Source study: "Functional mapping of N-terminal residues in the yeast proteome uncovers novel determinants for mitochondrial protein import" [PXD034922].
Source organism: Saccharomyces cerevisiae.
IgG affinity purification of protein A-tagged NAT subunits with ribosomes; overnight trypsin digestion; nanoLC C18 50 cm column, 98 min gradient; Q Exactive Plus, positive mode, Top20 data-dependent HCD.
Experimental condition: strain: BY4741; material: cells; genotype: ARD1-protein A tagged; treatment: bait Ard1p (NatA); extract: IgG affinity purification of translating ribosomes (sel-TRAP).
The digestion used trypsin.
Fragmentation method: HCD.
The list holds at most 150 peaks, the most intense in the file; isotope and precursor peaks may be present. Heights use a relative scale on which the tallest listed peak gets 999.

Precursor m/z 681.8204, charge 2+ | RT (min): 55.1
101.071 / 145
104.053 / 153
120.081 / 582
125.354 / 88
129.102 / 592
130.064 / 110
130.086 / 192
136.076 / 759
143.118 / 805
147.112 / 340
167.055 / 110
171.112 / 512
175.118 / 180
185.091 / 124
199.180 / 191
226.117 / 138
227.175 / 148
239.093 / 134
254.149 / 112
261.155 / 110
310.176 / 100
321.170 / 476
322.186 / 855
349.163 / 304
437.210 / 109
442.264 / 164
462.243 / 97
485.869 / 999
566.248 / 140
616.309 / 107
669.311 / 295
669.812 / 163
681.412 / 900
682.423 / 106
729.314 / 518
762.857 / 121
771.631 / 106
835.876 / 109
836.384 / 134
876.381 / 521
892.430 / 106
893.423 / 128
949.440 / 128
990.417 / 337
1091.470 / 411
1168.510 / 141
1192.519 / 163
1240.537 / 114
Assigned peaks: 175.118 = y1 +R, 322.186 = y2 +F, 437.210 = y3 +D, 566.248 = y4 +E, 729.314 = y5 +Y, 876.381 = y6 +F, 990.417 = y7 +N, 1091.470 = y8 +T, 1192.519 = y9 +T, 171.112 = b2 +GI, 254.149 = b3-H2O, 616.309 = b6-H2O, 143.118 = a2, 120.081 = Imm-F, 136.076 = Imm-Y
Possible identities:
1. GITTNFYEDFR: 0.99
Modifications: none
Formula: C62H87N15O20
Intensity explained: 46%
Bond coverage: 9 of 10
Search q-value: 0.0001
Protein: ATP-dependent rRNA helicase SPB4 (SPB4, P25808)
Protein positions: 402-412
Order not shown by the fragments: G1-I2